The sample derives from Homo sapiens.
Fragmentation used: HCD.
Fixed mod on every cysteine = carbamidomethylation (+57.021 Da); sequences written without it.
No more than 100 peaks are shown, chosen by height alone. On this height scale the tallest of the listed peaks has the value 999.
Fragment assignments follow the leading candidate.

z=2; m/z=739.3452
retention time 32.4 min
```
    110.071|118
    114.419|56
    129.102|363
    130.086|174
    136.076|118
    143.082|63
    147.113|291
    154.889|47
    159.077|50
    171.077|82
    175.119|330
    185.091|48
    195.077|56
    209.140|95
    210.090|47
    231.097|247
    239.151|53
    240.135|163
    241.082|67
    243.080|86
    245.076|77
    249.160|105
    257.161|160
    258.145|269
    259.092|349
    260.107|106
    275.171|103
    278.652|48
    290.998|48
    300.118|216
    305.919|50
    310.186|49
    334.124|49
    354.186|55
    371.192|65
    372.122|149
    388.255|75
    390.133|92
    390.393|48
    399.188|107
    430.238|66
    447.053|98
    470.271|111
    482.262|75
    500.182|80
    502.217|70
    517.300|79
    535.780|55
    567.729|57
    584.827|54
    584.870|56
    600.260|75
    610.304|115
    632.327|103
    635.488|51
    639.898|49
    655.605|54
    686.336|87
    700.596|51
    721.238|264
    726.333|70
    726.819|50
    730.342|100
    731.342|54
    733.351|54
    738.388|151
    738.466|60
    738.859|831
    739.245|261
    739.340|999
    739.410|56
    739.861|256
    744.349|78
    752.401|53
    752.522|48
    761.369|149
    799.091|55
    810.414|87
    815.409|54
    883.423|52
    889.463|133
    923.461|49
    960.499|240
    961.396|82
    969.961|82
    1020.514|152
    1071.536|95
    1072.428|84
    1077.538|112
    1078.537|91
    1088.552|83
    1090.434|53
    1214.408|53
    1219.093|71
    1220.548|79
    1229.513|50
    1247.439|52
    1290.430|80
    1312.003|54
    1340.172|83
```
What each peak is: 147.113 (y1); 275.171 (y2); 388.255 (y3); 517.300 (y4); 632.327 (y5); 761.369 (y6); 889.463 (y7); 960.499 (y8); 1088.552 (y9); 610.304 (y10^2); 259.092 (b2); 390.133 (b3); 961.396 (b8); 1090.434 (b9); 129.102 (y1-18); 130.086 (y1-17); 257.161 (y2-18); 258.145 (y2-17); 744.349 (y6-17); 1071.536 (y9-17); 535.780 (y9-18^2); 241.082 (b2-18); 372.122 (b3-18); 500.182 (b4-18); 1072.428 (b9-18); 231.097 (a2); 730.342 (parent-18^2); 371.192 (internal ELQ); 502.217 (internal KEDE)
Best candidate: EEMQAKEDELQK (prob. 0.99)
Modifications: none; Elemental formula: C60H100N16O25S; Calculated mass: 1476.6766 Da; Explained intensity: 34%; Bonds covered: 10 of 11; Protein's organism: Homo sapiens; Measured neutral mass: 1476.676 Da; Order not fixed by the main ion series: none